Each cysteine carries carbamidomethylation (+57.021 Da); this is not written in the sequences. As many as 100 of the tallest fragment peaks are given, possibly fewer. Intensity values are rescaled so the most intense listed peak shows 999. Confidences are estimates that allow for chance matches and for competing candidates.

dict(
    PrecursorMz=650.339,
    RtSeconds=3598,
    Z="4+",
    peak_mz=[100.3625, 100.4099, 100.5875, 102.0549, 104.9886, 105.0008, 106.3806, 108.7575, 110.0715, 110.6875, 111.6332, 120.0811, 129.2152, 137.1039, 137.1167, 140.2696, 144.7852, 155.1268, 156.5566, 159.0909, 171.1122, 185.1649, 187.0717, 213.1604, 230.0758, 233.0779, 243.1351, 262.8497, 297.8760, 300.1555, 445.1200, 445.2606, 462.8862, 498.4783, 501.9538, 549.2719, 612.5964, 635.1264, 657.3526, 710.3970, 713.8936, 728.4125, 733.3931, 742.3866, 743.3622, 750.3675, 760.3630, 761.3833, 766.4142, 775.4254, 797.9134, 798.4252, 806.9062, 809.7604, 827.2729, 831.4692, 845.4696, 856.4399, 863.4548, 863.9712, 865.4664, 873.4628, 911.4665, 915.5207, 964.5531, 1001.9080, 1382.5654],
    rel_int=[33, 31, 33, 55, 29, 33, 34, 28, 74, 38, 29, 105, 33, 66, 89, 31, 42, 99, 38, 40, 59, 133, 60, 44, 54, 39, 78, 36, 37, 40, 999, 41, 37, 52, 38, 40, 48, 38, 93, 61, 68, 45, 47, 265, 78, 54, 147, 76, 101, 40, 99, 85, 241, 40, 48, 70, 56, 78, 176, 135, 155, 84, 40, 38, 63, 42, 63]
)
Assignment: VINDNFGIIEGLM[+15.9949]TTVHATTATQK[+8.0142], fairly confident
Chemical formula: C106[13C]6H184N28[15N]2O38S
Calculated mass: 2597.3251 Da
Matched intensity: 39%
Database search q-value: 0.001
From protein: Glyceraldehyde-3-phosphate dehydrogenase A (gapA, P0A9B4)
Position in protein: 161-184
Organism: Escherichia coli
Stretches of unproven order: V1-I2, N3-G7, G11-V16, T19-Q23
Peak labels:
Imm-E: 102.0549
Imm-H: 110.0715
Imm-F: 120.0811
y1-H2O: 137.1167
y1: 155.1268
a2: 185.1649
b2: 213.1604
int(IEG): 300.1555
y6: 657.3526
y7-H2O: 710.3970
y7: 728.4125
y14-H2O++: 733.3931
y14++: 742.3866
b7: 760.3630
y15-H2O++: 797.9134
y15++: 806.9062
y16++: 863.4548
y8: 865.4664
b8: 873.4628
y17-NH3++: 911.4665

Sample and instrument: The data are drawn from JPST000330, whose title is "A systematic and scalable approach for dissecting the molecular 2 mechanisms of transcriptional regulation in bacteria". Source organism: Escherichia coli. Protein digestion was performed with trypsin. MS2 spectra: HCD, acquired on LTQ Orbitrap Elite.